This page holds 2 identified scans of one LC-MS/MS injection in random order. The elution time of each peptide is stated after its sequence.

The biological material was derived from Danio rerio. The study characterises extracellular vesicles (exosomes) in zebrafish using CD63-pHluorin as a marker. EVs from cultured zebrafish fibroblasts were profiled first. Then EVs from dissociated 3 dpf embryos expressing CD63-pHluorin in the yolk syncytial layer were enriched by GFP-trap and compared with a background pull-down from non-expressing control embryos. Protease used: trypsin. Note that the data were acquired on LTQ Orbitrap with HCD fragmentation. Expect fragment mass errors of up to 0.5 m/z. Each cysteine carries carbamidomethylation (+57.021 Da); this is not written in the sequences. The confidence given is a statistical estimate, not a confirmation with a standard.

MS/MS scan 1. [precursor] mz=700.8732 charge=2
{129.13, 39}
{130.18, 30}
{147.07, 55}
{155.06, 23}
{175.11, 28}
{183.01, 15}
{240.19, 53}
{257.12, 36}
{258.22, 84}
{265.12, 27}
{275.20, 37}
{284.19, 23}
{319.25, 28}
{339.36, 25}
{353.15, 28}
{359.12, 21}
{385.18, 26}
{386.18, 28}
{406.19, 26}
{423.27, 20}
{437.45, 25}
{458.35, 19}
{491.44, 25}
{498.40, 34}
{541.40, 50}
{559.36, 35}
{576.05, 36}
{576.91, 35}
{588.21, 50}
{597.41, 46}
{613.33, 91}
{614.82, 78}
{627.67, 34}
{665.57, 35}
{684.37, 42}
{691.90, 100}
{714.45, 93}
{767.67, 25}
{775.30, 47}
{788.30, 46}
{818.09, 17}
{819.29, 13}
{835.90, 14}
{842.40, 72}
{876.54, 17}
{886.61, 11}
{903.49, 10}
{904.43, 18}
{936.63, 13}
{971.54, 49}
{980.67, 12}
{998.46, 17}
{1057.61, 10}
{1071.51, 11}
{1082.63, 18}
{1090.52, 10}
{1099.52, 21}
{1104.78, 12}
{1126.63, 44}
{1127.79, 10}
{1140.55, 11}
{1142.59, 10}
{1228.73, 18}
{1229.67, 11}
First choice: ATEQEKTPLQQK
Probability: 99%
Peak labels:
- y1-H2O, 129.13
- y1, 147.07
- b2-H2O, 155.06
- y2-H2O, 257.12
- y2, 275.20
- b3-H2O, 284.19
- y3-H2O, 385.18
- y3-NH3, 386.18
- b5, 559.36
- y5, 613.33
- y10^2, 614.82
- y11^2, 665.57
- precursor-H2O^2, 691.90
- y6, 714.45
- b7, 788.30
- y7, 842.40
- y8, 971.54
- b9, 998.46
- y9-NH3, 1082.63
- y9, 1099.52
- b10, 1126.63
- b10 iso1, 1127.79
- y10, 1228.73
- y10 iso1, 1229.67
RT (min): 35.1

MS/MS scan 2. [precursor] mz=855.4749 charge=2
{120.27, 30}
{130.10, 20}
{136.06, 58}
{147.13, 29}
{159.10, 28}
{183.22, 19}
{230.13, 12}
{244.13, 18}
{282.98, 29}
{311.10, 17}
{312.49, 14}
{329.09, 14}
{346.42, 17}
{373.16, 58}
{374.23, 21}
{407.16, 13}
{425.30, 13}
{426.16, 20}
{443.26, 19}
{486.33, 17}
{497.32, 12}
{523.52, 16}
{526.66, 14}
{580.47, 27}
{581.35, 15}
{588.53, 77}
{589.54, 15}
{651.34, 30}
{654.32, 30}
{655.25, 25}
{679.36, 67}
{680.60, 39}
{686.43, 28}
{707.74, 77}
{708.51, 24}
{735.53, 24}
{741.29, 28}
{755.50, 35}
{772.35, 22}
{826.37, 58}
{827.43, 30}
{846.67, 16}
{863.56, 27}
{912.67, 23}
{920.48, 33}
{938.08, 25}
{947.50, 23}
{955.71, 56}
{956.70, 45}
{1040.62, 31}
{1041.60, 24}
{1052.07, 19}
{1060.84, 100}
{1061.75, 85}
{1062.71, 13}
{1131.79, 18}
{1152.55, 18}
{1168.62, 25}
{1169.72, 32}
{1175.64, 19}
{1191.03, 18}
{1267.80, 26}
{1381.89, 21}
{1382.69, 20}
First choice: AASVNVQATITPALPEK
Probability: 99%
Peak labels:
- y1-NH3, 130.10
- y1, 147.13
- b3, 230.13
- b4-H2O, 311.10
- b4, 329.09
- y3, 373.16
- y3 iso1, 374.23
- b5-H2O, 425.30
- b5-NH3, 426.16
- b5, 443.26
- y4, 486.33
- y6, 654.32
- b8 or y14^2, 741.29
- y7, 755.50
- precursor-H2O^2, 846.67
- b10, 955.71
- y10, 1040.62
- y10 iso1, 1041.60
- y11, 1168.62
- y12, 1267.80
- y13, 1381.89
RT (min): 73.9